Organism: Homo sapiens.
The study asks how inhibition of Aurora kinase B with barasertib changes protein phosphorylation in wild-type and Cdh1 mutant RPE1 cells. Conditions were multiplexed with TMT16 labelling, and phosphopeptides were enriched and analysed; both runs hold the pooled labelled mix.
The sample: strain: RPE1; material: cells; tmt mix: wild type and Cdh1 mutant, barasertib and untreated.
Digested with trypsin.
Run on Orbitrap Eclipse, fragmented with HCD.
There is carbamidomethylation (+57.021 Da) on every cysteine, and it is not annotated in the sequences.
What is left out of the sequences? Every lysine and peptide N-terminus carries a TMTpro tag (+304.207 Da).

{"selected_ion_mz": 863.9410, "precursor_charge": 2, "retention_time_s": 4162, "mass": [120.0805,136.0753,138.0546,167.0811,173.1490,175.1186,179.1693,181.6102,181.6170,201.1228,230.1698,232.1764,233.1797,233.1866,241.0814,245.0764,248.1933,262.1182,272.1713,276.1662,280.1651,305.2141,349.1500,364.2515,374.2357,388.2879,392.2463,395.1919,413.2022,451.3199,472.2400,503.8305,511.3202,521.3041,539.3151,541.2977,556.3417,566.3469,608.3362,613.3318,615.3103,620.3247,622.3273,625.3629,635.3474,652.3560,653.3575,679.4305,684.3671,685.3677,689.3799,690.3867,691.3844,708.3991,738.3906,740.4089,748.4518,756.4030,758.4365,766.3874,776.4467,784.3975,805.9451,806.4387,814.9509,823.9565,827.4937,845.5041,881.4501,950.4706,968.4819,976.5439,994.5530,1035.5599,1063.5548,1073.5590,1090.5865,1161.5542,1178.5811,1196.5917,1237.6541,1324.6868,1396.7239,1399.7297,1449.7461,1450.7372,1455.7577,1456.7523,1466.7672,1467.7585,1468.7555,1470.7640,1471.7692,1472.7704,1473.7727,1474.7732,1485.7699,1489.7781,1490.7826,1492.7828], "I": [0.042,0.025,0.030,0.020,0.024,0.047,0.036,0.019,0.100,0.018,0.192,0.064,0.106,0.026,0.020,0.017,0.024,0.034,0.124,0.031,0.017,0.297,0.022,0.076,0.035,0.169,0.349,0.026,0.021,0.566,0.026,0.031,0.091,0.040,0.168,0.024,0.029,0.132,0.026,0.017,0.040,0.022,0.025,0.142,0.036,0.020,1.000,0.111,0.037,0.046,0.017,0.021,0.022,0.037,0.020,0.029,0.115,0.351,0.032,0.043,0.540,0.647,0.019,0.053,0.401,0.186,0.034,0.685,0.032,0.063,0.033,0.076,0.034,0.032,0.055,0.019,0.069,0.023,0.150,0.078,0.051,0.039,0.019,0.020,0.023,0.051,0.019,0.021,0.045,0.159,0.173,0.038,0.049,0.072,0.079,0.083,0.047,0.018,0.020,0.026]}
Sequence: SFNMPS(ph)LDK
Est. probability: 0.99
Modifications: phosphorylation on S6
Molecular formula: C61[13C]14H122N13[15N]4O24PS
Matched intensity: 61%
Bond coverage: 8 of 8
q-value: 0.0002
Stretches of unproven order: none
Annotated peaks: imm F (120.0805), FN internal (262.1182), intact tag (305.2141), a1 (364.2515), b1 (392.2463), y1 (451.3199), y5^2 (472.2400), a2 (511.3202), b2-H2O (521.3041), b2 (539.3151), y2 (566.3469), a3 (625.3629), b3-H2O (635.3474), b3 (653.3575), y3 (679.4305), y4-H3PO4 (748.4518), a4 (756.4030), b4-H2O (766.3874), b4 (784.3975), prec-H3PO4^2 (814.9509), y5-H3PO4 (845.5041), b5 (881.4501), b6-H3PO4 (950.4706), y6-H3PO4 (976.5439), b7-H3PO4 (1063.5548), y7-H3PO4 (1090.5865), b8-H3PO4 (1178.5811), y8-H3PO4 (1237.6541)